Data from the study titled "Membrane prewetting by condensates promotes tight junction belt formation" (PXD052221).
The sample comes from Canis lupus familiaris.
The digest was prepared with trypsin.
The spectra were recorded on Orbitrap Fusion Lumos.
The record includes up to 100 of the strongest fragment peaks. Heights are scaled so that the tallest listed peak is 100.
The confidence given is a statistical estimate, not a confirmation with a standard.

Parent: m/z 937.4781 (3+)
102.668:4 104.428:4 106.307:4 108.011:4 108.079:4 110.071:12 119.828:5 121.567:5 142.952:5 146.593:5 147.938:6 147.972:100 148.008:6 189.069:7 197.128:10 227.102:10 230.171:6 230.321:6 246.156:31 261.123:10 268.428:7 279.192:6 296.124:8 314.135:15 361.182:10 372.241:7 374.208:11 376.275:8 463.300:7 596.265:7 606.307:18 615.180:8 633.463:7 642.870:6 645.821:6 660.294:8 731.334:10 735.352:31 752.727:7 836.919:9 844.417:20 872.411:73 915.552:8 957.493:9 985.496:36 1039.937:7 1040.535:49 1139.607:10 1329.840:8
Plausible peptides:
1. [+229.1629]-FNDEHIPESPYLVPVIAPSDDAR (0.99)
Mods: a TMT 6/10/11-plex tag on the N-terminus
Calculated mass: 2809.4126 Da
Precursor mass error: -0.0 ppm
Share of listed intensity explained: 57%
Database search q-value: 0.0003
Taxon: Canis lupus
Order not fixed by the main ion series: F1-D3, P7-L12, P14-V15, P18-D20, A22-R23
Ion assignments:
  110.07 immonium H
  197.13 int. VP
  227.10 int. PE
  230.17 cleaved tag
  246.16 y2
  261.12 int. PY
  296.12 int. PES-H2O
  314.14 int. PES
  361.18 y3
  374.21 int. PYL
  606.31 b3
  660.29 y6
  731.33 y7
  735.35 b4
  844.42 y8
  872.41 b5
  985.50 b6
  1040.54 y10
  1139.61 y11